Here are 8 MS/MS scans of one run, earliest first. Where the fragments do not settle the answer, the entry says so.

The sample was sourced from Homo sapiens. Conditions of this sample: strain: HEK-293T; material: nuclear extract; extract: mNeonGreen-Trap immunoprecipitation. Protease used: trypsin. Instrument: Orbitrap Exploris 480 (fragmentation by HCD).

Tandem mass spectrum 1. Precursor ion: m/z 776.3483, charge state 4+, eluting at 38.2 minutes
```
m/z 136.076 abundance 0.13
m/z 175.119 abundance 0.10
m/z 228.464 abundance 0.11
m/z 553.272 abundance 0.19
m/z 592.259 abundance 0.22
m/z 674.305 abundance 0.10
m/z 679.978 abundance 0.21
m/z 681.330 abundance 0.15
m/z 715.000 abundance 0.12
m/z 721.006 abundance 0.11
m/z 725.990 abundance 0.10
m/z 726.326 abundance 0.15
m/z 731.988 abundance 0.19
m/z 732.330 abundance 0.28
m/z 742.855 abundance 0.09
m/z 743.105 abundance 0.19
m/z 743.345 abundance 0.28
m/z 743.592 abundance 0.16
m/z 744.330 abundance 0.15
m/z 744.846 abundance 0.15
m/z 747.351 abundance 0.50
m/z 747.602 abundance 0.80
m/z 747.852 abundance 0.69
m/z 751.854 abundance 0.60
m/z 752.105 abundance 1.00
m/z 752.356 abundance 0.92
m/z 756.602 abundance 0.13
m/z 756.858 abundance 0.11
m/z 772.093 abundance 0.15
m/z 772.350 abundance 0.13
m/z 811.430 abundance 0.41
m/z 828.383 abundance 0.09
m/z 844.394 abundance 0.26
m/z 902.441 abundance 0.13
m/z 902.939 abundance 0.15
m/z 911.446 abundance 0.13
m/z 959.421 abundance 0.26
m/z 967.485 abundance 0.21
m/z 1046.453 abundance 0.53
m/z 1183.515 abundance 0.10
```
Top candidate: RLEISPDSS[+79.9663]PERAHYTHSDYQYSQR (55%); or RLEIS[+79.9663]PDSSPERAHYTHSDYQYSQR (15%); or RLEISPDS[+79.9663]SPERAHYTHSDYQYSQR (10%)
The fragments leave the site open.
Peak labels (first sequence):
752.105 prec-H3PO4++++ isotope
752.356 prec-H3PO4++++ 2nd isotope
751.854 prec-H3PO4++++
1046.453 y8
811.430 b7
844.394 y6
959.421 y7
592.259 y9++
679.978 y16+++
967.485 b9-H3PO4
553.272 y4
681.330 y5
772.093 prec-NH3++++
136.076 imm(Y)
772.350 prec-NH3++++ isotope
911.446 b16-H3PO4++
1183.515 y9
175.119 y1
828.383 b14++

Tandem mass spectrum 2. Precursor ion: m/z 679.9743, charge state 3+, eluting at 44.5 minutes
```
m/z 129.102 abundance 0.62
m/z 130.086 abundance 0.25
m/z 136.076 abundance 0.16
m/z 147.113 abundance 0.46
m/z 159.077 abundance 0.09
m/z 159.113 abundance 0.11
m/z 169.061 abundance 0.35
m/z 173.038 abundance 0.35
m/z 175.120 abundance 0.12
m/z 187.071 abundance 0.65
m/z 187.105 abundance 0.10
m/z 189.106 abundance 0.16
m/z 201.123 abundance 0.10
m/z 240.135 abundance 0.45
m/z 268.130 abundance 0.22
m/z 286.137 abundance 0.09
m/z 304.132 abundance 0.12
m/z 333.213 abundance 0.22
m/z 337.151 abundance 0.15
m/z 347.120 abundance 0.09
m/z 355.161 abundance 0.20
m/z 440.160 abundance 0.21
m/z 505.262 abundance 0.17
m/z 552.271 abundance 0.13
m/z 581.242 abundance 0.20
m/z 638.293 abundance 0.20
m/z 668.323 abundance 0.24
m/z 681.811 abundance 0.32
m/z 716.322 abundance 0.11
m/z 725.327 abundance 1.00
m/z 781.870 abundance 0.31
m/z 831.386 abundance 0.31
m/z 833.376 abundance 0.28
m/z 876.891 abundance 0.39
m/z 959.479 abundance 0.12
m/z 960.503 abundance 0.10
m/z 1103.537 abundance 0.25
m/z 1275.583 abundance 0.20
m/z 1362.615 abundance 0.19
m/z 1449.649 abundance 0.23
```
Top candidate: GM[+15.9949]VT[+27.9949]RSSPGAGPSDHHSASR (30%); or GM[+15.9949]VTRS[+27.9949]SPGAGPSDHHSASR (5%)
The fragments leave the site open.
Peak labels (first sequence):
725.327 y15++
240.135 b3-CH4SO
681.811 y14++
1449.649 y15
1275.583 y13
638.293 y13++
1362.615 y14
175.120 y1
304.132 b3
716.322 y15-H2O++
286.137 b5-H2O++

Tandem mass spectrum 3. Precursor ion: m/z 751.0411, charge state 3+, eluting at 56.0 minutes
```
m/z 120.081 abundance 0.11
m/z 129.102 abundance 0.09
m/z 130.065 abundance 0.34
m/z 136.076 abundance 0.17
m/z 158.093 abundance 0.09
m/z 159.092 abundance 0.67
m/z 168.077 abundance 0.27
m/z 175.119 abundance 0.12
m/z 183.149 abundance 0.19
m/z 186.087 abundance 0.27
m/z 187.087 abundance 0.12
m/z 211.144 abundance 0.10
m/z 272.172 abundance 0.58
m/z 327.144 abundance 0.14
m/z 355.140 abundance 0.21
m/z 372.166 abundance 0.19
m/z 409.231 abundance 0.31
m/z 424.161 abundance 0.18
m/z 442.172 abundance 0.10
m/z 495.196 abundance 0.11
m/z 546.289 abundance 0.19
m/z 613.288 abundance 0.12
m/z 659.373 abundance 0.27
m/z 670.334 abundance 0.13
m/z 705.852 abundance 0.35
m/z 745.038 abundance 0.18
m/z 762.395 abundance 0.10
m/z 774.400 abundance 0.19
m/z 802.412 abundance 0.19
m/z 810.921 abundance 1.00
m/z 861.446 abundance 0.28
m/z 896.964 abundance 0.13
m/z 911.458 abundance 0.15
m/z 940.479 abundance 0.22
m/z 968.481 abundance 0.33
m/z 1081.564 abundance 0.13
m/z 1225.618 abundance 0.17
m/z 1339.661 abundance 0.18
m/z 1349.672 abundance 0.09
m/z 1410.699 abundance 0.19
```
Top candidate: GCSGLTAHLAIHTEKKSHECK via the M+1 peak (60%)
Peak labels:
705.852 y12++
1410.699 y12
1339.661 y11
670.334 y11++
762.395 y13++
129.102 y1-H2O

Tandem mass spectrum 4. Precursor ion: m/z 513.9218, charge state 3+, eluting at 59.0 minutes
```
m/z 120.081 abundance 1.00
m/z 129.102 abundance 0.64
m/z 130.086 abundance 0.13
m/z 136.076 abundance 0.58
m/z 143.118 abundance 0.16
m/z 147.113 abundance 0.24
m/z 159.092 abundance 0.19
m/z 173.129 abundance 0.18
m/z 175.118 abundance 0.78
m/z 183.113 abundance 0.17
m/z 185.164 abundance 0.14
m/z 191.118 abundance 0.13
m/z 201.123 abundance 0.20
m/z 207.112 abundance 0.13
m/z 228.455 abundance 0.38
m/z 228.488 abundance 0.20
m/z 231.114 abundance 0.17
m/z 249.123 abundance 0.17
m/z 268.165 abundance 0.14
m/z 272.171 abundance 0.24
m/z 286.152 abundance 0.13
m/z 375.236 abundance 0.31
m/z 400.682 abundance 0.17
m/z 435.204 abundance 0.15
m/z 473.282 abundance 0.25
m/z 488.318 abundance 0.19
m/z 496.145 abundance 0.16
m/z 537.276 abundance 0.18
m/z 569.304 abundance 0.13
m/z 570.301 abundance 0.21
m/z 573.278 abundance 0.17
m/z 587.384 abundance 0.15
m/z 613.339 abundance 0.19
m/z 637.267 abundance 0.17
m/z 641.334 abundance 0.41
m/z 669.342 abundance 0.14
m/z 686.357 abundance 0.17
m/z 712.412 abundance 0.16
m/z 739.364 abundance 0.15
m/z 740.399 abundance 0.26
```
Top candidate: ARDINAVLIDMER and an aluminium ion in place of three protons (+23.958 Da), position not fixed by the fragments (40%)
Peak labels:
175.118 y1
641.334 b6
740.399 b7
570.301 b5
613.339 a6
400.682 y6++
712.412 a7
435.204 y3
286.152 y2-H2O

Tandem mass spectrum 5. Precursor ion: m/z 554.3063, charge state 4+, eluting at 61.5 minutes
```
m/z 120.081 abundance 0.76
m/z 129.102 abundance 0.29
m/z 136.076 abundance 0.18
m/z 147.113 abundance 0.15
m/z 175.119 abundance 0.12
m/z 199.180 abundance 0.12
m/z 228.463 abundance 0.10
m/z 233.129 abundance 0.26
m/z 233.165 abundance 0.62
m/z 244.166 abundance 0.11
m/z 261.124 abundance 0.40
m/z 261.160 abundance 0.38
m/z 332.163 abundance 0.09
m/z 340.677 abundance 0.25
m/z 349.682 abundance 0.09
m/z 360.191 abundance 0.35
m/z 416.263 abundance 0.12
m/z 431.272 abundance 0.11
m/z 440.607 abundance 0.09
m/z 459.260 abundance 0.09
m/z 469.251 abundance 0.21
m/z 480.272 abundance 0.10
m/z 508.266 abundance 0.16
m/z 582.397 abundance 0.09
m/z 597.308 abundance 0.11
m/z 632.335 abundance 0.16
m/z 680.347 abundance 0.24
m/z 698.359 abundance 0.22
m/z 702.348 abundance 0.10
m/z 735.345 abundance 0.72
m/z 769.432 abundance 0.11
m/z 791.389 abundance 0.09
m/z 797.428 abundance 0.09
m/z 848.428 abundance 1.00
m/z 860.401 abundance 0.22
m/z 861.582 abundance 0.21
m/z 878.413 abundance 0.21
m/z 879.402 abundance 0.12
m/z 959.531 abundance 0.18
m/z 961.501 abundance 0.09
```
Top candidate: RSPQQTVPYVVPLS[+79.9663]PKLPK (85%)
Elemental formula: C99H165N26O29P
Peak labels:
360.191 int VPY
129.102 y1-H2O
340.677 b6-H2O++
680.347 b6-H2O
698.359 b6
469.251 b4
136.076 imm(Y)
959.531 y8
147.113 y1
769.432 a7
597.308 b5
244.166 y2
480.272 y8++
797.428 b7
459.260 int VPYV
582.397 y5
349.682 b6++

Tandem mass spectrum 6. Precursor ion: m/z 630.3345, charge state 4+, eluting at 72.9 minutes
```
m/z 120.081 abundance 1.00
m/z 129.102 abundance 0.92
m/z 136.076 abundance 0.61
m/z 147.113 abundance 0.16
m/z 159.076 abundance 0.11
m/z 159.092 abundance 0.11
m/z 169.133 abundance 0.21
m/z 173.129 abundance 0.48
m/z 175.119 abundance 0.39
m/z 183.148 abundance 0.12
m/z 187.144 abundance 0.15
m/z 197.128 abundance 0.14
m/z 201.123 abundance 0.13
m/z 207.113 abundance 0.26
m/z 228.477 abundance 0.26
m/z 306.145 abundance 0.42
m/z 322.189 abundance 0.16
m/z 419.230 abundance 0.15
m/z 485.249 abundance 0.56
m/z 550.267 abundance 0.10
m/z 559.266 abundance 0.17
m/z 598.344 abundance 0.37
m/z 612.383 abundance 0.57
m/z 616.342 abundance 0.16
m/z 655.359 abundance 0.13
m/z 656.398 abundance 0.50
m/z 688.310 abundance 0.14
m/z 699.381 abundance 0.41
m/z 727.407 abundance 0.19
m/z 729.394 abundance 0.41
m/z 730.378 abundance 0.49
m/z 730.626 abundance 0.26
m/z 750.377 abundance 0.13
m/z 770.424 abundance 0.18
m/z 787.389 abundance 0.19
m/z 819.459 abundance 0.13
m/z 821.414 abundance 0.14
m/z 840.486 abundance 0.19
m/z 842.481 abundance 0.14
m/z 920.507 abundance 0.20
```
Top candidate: no confident match

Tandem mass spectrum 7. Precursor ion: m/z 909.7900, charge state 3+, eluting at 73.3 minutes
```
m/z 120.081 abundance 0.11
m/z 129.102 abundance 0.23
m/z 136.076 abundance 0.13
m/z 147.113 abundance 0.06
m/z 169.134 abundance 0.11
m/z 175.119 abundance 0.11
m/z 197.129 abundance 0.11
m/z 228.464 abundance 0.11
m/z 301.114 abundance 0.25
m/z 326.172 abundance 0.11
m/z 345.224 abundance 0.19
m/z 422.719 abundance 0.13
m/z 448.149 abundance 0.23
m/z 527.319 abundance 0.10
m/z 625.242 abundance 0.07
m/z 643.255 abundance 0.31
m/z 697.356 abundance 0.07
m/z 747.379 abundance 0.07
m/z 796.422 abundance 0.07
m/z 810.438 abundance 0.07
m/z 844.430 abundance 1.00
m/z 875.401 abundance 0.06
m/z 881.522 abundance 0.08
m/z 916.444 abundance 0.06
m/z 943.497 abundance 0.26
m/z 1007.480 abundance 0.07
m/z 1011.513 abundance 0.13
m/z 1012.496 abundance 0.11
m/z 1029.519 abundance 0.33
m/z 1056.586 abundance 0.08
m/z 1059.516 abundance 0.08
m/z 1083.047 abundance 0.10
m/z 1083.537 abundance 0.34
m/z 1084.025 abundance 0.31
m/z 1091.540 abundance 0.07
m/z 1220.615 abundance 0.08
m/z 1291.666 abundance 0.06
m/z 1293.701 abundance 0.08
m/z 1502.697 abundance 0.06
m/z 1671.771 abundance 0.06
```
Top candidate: TKVENGEGTIPVES[+27.9949]SDIVPTWDGIR (20%); or TKVENGEGTIPVESS[+27.9949]DIVPTWDGIR (20%)
The fragments leave the site open.
Peak labels (first sequence):
844.430 y7
1029.519 b10
643.255 int PVES[+27.9949]SD
943.497 y8
301.114 int ENG
345.224 y3
422.719 y7++
1011.513 b10-H2O
169.134 int PV-CO
175.119 y1
326.172 int PVE
197.129 int PV
1012.496 b10-NH3
1056.586 y9
747.379 y6
1671.771 b16
916.444 b9
1502.697 y13

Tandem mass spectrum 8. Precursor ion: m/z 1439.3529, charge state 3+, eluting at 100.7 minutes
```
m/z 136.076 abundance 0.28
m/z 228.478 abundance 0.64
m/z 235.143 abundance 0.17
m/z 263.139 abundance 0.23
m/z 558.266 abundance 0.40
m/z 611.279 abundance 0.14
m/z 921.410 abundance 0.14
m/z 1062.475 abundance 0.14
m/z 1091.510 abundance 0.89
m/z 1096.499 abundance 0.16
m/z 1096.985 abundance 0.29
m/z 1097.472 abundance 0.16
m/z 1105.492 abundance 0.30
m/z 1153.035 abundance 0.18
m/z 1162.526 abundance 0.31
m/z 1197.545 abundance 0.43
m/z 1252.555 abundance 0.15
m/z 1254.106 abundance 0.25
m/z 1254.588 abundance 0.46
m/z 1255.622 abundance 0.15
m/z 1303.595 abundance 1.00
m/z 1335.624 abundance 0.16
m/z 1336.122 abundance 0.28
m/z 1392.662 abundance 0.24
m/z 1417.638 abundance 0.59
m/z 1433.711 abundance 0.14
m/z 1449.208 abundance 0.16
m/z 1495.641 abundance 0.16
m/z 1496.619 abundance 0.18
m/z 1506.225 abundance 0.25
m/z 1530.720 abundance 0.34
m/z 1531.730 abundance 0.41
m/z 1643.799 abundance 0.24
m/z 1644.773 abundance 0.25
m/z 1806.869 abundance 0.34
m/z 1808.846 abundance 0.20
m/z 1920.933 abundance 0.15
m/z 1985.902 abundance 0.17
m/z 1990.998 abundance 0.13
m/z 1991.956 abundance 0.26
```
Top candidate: VYYNAGPKDEDQDYIVDHSIAIYLLNPDGLFTDYYGR via the M+3 peak (65%); or VYYNAGPKDEDQ[+0.9840]DYIVDHSIAIYLLNPDGLFTDYYGR via the M+2 peak (20%)
Deamidation and a 13C precursor both add about 1 Da.
Peak labels (first sequence):
1303.595 y11
1091.510 y9
1417.638 y12
1197.545 b21++
1531.730 y13 isotope
558.266 y4
1530.720 y13
1806.869 y15
1105.492 b19++
1096.985 b19-NH3++
136.076 imm(Y)
1336.122 b23++ isotope
1254.106 b22++
1644.773 y28-NH3++
1643.799 y14
263.139 b2
1153.035 b20-H2O++
235.143 a2
1985.902 b17
1495.641 b13
1096.499 b19-H2O++
1335.624 b23++
1252.555 b11
921.410 y7
611.279 b5
1990.998 y17